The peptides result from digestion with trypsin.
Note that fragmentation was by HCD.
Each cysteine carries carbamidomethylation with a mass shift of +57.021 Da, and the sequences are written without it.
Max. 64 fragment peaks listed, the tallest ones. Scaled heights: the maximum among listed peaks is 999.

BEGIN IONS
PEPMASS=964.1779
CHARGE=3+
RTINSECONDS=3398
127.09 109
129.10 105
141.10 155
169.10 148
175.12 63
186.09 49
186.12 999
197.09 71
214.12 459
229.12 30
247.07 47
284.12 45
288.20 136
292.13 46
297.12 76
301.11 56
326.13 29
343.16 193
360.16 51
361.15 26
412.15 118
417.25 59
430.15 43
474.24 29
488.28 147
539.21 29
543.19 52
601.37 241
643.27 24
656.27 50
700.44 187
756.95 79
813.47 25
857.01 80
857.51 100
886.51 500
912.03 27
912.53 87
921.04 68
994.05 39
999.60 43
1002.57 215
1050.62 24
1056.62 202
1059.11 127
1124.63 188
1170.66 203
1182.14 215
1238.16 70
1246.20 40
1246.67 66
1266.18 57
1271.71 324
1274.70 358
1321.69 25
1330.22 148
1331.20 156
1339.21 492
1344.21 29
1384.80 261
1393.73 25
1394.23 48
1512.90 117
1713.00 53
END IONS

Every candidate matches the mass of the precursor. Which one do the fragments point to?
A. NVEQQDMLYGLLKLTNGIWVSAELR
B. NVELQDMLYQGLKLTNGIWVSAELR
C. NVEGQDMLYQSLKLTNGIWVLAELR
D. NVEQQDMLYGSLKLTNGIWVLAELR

NVEGQDMLYQSLKLTNGIWVLAELR, labeled C.

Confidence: firm
Peak assignments: 175.12: y1 +R, 288.20: y2 +L, 417.25: y3 +E, 488.28: y4 +A, 601.37: y5 +L, 700.44: y6 +V, 886.51: y7 +W, 999.60: y8 +I, 1056.62: y9 +G, 1170.66: y10 +N, 1271.71: y11 +T, 1384.80: y12 +L, 1512.90: y13 +K, 756.95: y13(2+), 1713.00: y15 +SL, 857.01: y15(2+), 921.04: y16(2+) +Q, 1002.57: y17(2+) +Y, 1059.11: y18(2+) +L, 1124.63: y19(2+) +M, 1182.14: y20(2+) +D, 1339.21: y23(2+) +EGQ, 214.12: b2 +NV, 343.16: b3 +E, 643.27: b6 +GQD, 912.03: y16-H2O(2+), 912.53: y16-NH3(2+), 994.05: y17-NH3(2+), 1266.18: y22-NH3(2+), 197.09: b2-NH3, 326.13: b3-NH3, 186.12: a2, 186.09: internal-GQ, 229.12: internal-VE, 247.07: internal-DM, 292.13: internal-YQ, 301.11: internal-GQD, 360.16: internal-DML, 430.15: internal-EGQD, 857.51: y15(2+) isotope